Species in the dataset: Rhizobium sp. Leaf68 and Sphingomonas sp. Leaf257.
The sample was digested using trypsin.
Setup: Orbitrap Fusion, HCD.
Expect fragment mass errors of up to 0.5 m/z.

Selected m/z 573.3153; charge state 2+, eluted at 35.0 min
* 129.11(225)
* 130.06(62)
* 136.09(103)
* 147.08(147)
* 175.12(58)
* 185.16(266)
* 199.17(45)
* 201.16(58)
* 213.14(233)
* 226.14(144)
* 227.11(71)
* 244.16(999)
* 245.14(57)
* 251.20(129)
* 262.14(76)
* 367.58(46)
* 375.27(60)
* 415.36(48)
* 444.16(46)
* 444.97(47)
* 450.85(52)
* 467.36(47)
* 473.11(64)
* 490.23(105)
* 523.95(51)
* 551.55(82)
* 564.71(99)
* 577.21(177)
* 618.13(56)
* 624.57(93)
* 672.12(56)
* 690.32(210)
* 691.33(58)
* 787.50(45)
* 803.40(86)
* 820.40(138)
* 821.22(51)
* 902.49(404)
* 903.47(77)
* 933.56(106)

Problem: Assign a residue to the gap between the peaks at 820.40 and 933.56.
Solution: Spacing 113.16 -> leucine or isoleucine (L/I), residue mass 113.08.

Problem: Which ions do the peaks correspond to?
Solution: y2+ = 244.16, b8+ = 902.49, a2+ = 185.16, b2+ = 213.14, y1-H2O+ = 129.11, y1+ = 147.08, y2-H2O+ = 226.14, y7+ = 820.40, y8+ = 933.56, y4+ = 490.23, y7-NH3+ = 803.40, b8+ isotope = 903.47, y4-NH3+ = 473.11, y7+ isotope = 821.22, y9++ = 523.95, y8++ = 467.36, b7+ = 787.50

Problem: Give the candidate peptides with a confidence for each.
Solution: VLISDKMDPK
Posterior probability: 0.99
Other contenders: nothing close

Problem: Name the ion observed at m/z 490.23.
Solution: At m/z 490.23 the ion is y4+, which denotes the last 4 residues (MDPK), charge 1+.

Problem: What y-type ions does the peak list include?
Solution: y1, y2, y4, y7, y8 and y9.